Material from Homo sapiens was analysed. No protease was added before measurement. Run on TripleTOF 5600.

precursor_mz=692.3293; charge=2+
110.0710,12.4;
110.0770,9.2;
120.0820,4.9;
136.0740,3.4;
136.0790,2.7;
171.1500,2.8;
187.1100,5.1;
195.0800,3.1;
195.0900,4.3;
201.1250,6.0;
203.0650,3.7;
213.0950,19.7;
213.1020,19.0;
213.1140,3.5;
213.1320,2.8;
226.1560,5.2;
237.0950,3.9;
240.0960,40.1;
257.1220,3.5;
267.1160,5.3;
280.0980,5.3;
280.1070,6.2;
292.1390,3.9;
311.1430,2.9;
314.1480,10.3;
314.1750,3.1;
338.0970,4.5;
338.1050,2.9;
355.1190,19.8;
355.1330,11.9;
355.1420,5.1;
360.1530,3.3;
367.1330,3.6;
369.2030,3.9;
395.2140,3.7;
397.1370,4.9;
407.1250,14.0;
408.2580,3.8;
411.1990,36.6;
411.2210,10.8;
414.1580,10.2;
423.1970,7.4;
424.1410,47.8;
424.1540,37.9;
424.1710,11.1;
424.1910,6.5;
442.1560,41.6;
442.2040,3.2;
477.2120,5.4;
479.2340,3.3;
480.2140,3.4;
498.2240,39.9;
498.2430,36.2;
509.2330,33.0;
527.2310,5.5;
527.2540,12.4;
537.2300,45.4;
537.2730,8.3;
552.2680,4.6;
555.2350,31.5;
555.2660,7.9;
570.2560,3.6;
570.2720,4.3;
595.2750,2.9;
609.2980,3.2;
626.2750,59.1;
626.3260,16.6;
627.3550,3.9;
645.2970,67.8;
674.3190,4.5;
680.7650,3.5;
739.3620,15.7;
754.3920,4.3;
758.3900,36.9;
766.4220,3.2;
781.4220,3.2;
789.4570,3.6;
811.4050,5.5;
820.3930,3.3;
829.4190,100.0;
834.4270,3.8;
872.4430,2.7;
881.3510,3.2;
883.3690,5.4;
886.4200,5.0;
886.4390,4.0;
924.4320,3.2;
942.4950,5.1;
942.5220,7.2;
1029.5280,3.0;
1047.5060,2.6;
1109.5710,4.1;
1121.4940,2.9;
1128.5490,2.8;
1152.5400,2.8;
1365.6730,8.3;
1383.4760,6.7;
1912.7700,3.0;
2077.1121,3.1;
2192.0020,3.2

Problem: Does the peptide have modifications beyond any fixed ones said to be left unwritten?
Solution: Yes. What should be reported: cyclisation to pyroglutamate on the N-terminus.

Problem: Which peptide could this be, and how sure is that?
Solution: (pyro)-QQDSIAIFSPTHG (near certain, 99%)

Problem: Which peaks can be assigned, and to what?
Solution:
| m/z | ion |
|---|---|
| 829.4190 | y8 |
| 645.2970 | y6 |
| 626.2750 | b6 |
| 424.1410 | b4-H2O |
| 537.2300 | b5-H2O |
| 442.1560 | b4 |
| 240.0960 | b2 |
| 498.2240 | y5 |
| 758.3900 | y7 |
| 411.1990 | y4 |
| 555.2350 | b5 |
| 355.1190 | b3 |
| 213.0950 | y2 |
| 739.3620 | b7 |
| 110.0710 | H immonium |
| 314.1480 | y3 |
| 414.1580 | a4 |
| 423.1970 | int. SPTH |
| 811.4050 | y8-H2O |
| 942.4950 | y9 |
| 120.0820 | F immonium |
| 338.0970 | b3-NH3 |
| 886.4390 | b8 |
| 203.0650 | int. DS |
| 480.2140 | y5-H2O |
| 1029.5280 | y10 |

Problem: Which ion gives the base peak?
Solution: The ion y8 accounts for m/z 829.4190: the last 8 residues (AIFSPTHG), charge 1+.